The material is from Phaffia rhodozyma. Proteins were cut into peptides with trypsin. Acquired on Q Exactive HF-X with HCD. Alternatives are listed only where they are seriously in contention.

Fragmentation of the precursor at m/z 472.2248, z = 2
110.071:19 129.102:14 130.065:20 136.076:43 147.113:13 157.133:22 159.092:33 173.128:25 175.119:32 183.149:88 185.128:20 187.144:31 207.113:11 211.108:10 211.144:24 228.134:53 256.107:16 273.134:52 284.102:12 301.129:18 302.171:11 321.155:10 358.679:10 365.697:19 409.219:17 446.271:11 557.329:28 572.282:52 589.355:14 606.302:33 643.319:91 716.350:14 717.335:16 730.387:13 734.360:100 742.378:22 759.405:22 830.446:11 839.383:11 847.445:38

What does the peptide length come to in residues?
Number of residues: 7.

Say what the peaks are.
[(136.076, "Y immonium"), (159.092, "W immonium"), (175.119, "y1"), (273.134, "a2"), (284.102, "b2-NH3"), (301.129, "b2"), (321.155, "y2-NH3"), (409.219, "y3"), (572.282, "y4"), (643.319, "y5")]

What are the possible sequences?
NWAYAYR (confidence 0.99)

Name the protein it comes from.
Heparinase II/III-like (A0A0F7SH99), residues 245 to 251.

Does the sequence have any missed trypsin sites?
It has none.

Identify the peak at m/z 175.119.
Assignment for m/z 175.119: y1, i.e. the last residue (R), charge 1+.